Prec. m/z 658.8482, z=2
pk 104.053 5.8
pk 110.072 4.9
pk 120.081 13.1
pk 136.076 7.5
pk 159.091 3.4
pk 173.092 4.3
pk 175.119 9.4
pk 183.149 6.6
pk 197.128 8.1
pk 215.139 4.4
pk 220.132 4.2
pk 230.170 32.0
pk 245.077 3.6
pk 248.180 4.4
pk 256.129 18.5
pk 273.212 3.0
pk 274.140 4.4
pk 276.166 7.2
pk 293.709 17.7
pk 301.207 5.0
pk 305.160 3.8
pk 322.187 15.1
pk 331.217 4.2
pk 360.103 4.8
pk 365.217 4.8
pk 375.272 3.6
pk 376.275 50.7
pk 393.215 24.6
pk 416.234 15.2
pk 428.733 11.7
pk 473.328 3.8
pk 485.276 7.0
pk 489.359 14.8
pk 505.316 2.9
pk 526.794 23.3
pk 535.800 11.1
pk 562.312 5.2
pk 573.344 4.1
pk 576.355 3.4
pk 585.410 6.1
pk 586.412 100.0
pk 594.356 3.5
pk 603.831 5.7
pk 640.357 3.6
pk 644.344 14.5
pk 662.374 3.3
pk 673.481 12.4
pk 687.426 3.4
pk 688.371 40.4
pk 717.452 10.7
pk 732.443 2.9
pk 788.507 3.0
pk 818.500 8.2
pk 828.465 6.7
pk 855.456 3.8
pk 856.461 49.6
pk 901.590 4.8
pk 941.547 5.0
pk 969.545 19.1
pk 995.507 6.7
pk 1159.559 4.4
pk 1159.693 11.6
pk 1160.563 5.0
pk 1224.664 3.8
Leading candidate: (+229.16)-TMSIFGEFR
Probability correct: 0.90
Molecular formula: C57[13C]4H94N13[15N]O16S
Calculated mass: 1315.6797 Da
Precursor mass error: +1.6 ppm
Share of listed intensity explained: 13%
Neutral mass: 1315.682 Da
Residues the ladder does not order: M2-I4, F5-E7
Identified fragments: 175.119 -> y1; 322.187 -> y2; 331.217 -> b1; 662.374 -> b4; 995.507 -> b7; 305.160 -> y2-NH3; 104.053 -> M immonium; 120.081 -> F immonium; 230.170 -> intact tag

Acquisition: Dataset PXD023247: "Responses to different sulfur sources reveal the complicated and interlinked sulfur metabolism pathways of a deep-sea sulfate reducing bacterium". The sample was sourced from Oceanidesulfovibrio marinus. Experimental condition: run type: fraction series; strain: CS1; material: cells. Proteins were cut into peptides with trypsin. Tandem mass spectra were obtained on Q Exactive Plus by means of HCD fragmentation.